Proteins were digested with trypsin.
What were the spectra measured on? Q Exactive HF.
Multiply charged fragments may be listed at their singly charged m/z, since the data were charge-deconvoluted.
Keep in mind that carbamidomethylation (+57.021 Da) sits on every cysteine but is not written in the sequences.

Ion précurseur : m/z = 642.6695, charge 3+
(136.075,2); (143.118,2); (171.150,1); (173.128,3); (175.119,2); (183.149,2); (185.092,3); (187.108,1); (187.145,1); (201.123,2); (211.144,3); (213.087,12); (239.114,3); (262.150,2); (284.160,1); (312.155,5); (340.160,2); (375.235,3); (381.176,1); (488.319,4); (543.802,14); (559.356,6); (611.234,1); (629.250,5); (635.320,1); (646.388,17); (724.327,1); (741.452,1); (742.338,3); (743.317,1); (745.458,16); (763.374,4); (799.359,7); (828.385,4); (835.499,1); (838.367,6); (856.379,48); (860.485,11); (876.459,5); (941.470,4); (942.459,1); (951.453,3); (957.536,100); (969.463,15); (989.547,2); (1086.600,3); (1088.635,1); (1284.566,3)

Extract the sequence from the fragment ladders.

The precursor, m/z 642.6695 with charge state 3+, has neutral mass 1924.987 Da.

From the C-terminus, the y series, with water plus one proton (19.018) as its origin:
y1 175.119: +156.101 = R
y2 262.150: +87.031 = S
y3 375.235: +113.085 = L/I
y4 488.319: +113.084 = L/I
y5 559.356: +71.037 = A
y6 646.388: +87.032 = S
y7 745.458: +99.070 = V
y8 860.485: +115.027 = D
y9 957.536: +97.051 = P
Interval from the last y ion to the full peptide (MH+): 968.46 = residues left unassigned

For the b series, read from the N-terminus and start from a proton (1.007):
b2 239.114: +238.107 = a gap consistent with H + T
b3 340.160: +101.046 = T
b 629.250: +289.090 = a gap consistent with C(+57.02) + E
b 742.338: +113.088 = L/I
b 799.359: +57.021 = G
b 856.379: +57.020 = G
b 969.463: +113.084 = L/I

Sequence with mass gaps: <gap 238.107>T<gap 289.090>LGGLPDVSALLSR. I and L are not distinguished.

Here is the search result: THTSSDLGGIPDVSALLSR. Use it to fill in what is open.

- TH: calculated 238.107, observed 238.107
- SSD: calculated 289.091, observed 289.090
The whole peptide comes to 1924.985 Da, against 1924.987 measured.

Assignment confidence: secure, 99%
Explained peaks: y1 = 175.119, y2 = 262.150, y3 = 375.235, y4 = 488.319, y5 = 559.356, y6 = 646.388, y7 = 745.458, y8 = 860.485, y9 = 957.536, b2 = 239.114, b3 = 340.160, b6 = 629.250, b7 = 742.338, b8 = 799.359, b9 = 856.379, b10 = 969.463, b7-H2O = 724.327, b9-H2O = 838.367, b10-H2O = 951.453, a9 = 828.385, a10 = 941.470, internal LS-CO = 173.128, internal IP-CO = 183.149, internal PD-CO = 185.092, internal VS = 187.108, internal LS = 201.123, internal IP = 211.144, internal PD = 213.087, internal PDV = 312.155